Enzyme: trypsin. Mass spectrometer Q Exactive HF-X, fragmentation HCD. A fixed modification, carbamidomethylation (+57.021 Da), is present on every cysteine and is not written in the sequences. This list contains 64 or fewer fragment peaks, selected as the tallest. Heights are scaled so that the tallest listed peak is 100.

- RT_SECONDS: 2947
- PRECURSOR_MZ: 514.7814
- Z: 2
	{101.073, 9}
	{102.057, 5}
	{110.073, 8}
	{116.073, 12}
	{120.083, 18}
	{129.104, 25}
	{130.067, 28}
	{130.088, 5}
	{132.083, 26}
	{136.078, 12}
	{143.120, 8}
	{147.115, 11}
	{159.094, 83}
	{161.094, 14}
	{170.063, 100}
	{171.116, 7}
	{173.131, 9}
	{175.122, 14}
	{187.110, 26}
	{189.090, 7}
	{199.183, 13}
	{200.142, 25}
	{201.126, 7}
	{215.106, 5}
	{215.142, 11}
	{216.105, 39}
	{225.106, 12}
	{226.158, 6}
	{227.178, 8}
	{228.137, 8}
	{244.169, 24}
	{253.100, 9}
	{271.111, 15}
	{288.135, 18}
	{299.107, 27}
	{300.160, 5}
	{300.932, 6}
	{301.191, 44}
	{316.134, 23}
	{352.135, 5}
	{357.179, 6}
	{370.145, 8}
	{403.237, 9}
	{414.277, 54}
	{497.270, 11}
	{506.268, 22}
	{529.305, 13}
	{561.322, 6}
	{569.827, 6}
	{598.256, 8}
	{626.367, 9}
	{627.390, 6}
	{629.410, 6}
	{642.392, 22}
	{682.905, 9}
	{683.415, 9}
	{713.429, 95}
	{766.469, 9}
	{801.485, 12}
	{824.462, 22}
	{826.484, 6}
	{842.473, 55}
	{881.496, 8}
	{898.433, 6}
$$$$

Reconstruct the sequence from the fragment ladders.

The precursor ion at m/z 514.7814 carries charge 2+, so its neutral mass is 1027.548 Da.

y ions read from the C-terminal end; the starting point is water plus a proton (19.018):
y1 147.115: +128.097 = K
y2 244.169: +97.054 = P
y3 301.191: +57.022 = G
y4 414.277: +113.086 = L/I
y5 529.305: +115.028 = D
y6 642.392: +113.087 = L/I
y7 713.429: +71.037 = A
y8 842.473: +129.044 = E
Mass difference, last y ion to MH+: 186.08 = W

Match = WEALDIGPK, mass (calc.) = 1027.534 Da. These steps cannot tell L from I.

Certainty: confident, 99%
Assigned peaks: E immonium at 102.057; y1-H2O+ at 129.104; y1-NH3+ at 130.088; int IG-CO at 143.120; y1+ at 147.115; W immonium at 159.094; int IG at 171.116; y2-H2O+ at 226.158; y2+ at 244.169; a2+ at 288.135; int ALD at 300.160; y3+ at 301.191; b2+ at 316.134; y4+ at 414.277; prec-NH3++ at 506.268; y5+ at 529.305; y6+ at 642.392; y7+ at 713.429; y8-H2O+ at 824.462; y8+ at 842.473